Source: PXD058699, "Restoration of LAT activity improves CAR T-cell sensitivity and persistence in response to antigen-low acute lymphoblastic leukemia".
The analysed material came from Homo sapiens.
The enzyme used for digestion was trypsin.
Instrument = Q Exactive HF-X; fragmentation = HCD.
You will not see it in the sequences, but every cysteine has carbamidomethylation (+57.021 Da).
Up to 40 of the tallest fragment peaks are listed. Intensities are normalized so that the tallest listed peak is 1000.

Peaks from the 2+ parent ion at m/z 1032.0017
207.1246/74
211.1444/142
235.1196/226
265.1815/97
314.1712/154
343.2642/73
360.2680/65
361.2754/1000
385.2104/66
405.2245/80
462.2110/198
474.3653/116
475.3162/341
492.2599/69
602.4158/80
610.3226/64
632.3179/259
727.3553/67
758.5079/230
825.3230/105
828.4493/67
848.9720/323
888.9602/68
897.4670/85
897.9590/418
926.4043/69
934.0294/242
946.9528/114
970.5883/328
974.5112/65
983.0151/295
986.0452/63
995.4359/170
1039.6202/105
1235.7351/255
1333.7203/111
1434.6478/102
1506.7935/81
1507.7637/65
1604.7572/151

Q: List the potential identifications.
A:
- GIPHSAS(+79.97)PVS(+79.97)PDGVQIPLK(+4.03) [very likely]
- GIPHS(+79.97)ASPVS(+79.97)PDGVQIPLK(+4.03) [long shot]
Localization is not certain.

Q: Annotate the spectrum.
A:
361.2754 y3+
474.3653 y4+
602.4158 y5+
758.5079 y7+
970.5883 y9+
1333.7203 y12+
946.9528 y17++
405.2245 b4+
492.2599 b5+
926.4043 b9+
343.2642 y3-H2O+
1039.6202 y10-H3PO4+
610.3226 y11-NH3++
1235.7351 y12-H3PO4+
897.9590 y17-H3PO4++
632.3179 b7-H3PO4+
828.4493 b9-H3PO4+
995.4359 b10-H3PO4+
1604.7572 b16-H3PO4+
983.0151 p-H3PO4++
207.1246 internal PH-CO
211.1444 internal IP
235.1196 internal PH

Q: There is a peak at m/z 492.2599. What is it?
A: The signal at m/z 492.2599 is annotated b5+: the first 5 residues (GIPHS), charge 1+.

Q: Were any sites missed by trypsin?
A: Count: 0.